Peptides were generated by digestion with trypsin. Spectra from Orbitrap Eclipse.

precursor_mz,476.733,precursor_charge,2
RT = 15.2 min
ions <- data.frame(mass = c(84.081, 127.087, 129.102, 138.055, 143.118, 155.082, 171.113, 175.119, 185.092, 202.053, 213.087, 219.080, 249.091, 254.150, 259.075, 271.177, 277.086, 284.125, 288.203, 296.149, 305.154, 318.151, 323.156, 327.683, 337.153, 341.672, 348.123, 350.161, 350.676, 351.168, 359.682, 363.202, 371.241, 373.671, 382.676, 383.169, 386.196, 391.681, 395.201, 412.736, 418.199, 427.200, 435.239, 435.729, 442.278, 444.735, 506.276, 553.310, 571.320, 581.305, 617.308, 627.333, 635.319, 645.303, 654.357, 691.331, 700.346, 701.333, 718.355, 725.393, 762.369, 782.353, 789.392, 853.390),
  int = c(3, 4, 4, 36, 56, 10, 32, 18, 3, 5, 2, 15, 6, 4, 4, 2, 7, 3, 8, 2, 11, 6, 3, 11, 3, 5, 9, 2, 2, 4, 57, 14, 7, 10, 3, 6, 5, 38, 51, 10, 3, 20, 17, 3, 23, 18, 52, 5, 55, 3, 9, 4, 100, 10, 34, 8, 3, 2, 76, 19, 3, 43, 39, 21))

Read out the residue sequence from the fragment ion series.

The precursor is at m/z 476.733, its charge is 2+, and its neutral mass is 951.451 Da.

Start at 19.018 (water plus a proton) and follow the y series from the C-terminus:
y1 175.119: +156.101 = R
y2 288.203: +113.084 = L/I
y3 435.239: +147.036 = M(+15.99)
y4 506.276: +71.037 = A
y5 635.319: +129.043 = E
y6 782.353: +147.034 = M(+15.99)
y7 853.390: +71.037 = A
Delta (MH+ - last y): 99.07 = V

b series, read from the N-terminus, beginning at a proton (1.007):
b2 171.113: +170.106 = a gap consistent with A + V, or G + L/I
b3 318.151: +147.038 = M(+15.99)

The matched sequence, VAM[Oxidation]EAM[Oxidation]IR, has a theoretical mass of 951.452 Da. The steps do not tell L from I, so the letters chosen there are not shown by the ladders.

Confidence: confident, 99%
Fragment annotation: 175.119 is y1 | 288.203 is y2 | 435.239 is y3 | 506.276 is y4 | 635.319 is y5 | 782.353 is y6 | 391.681 is y6²⁺ | 853.390 is y7 | 427.200 is y7²⁺ | 171.113 is b2 | 318.151 is b3 | 271.177 is y2-NH3 | 371.241 is y3-CH4SO | 442.278 is y4-CH4SO | 571.320 is y5-CH4SO | 617.308 is y5-H2O | 718.355 is y6-CH4SO | 359.682 is y6-CH4SO²⁺ | 382.676 is y6-H2O²⁺ | 383.169 is y6-NH3²⁺ | 789.392 is y7-CH4SO | 395.201 is y7-CH4SO²⁺ | 254.150 is b3-CH4SO | 143.118 is a2 | 444.735 is parent-CH4SO²⁺ | 219.080 is AM[Oxidation] internal | 249.091 is M[Oxidation]E-CO internal | 259.075 is M[Oxidation]E-H2O internal | 277.086 is M[Oxidation]E internal | 348.123 is AM[Oxidation]E internal